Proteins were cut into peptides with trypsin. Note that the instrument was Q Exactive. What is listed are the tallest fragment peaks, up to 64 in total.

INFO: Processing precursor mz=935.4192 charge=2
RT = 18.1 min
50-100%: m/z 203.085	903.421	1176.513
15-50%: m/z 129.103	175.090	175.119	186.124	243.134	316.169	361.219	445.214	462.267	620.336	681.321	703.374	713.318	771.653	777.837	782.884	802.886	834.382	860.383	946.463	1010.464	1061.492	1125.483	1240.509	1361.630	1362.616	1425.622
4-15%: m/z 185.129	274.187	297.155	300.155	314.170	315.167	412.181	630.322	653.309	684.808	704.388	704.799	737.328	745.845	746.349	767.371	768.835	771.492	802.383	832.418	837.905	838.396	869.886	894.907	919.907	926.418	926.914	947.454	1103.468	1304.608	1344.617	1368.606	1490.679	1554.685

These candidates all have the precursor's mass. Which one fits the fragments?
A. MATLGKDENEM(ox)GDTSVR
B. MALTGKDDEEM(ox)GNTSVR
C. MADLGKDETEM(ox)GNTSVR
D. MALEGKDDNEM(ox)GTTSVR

Choice D, MALEGKDDNEM(ox)GTTSVR. The b and y ions that match come to 8 for A, 11 for B, 10 for C and 21 for D.

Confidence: 99%
Ion assignments:
* 175.090 = a(2)
* 175.119 = y(1)
* 185.129 = internal AL
* 186.124 = internal GK
* 203.085 = b(2)
* 243.134 = internal LE
* 274.187 = y(2)
* 297.155 = internal EGK-H2O
* 300.155 = internal LEG
* 314.170 = internal ALE
* 315.167 = internal EGK
* 316.169 = b(3)
* 361.219 = y(3)
* 445.214 = b(4)
* 462.267 = y(4)
* 620.336 = y(6)
* 630.322 = b(6)
* 681.321 = y(13)-CH4SO++
* 684.808 = y(12)++
* 703.374 = y(7)-CH4SO
* 713.318 = y(13)++
* 745.845 = y(14)-CH4SO++
* 746.349 = y(14)-CH4SO++ M+1
* 767.371 = y(7)
* 768.835 = y(14)-H2O++
* 777.837 = y(14)++
* 802.383 = y(15)-CH4SO++
* 802.886 = y(15)-CH4SO++ M+1
* 832.418 = y(8)-CH4SO
* 834.382 = y(15)++
* 860.383 = b(8)
* 903.421 = p-CH4SO++
* 926.418 = p-H2O++
* 926.914 = p-NH3++
* 946.463 = y(9)-CH4SO
* 1010.464 = y(9)
* 1061.492 = y(10)-CH4SO
* 1103.468 = b(10)
* 1125.483 = y(10)
* 1176.513 = y(11)-CH4SO
* 1240.509 = y(11)
* 1304.608 = y(12)-CH4SO
* 1361.630 = y(13)-CH4SO
* 1368.606 = y(12)
* 1425.622 = y(13)
* 1490.679 = y(14)-CH4SO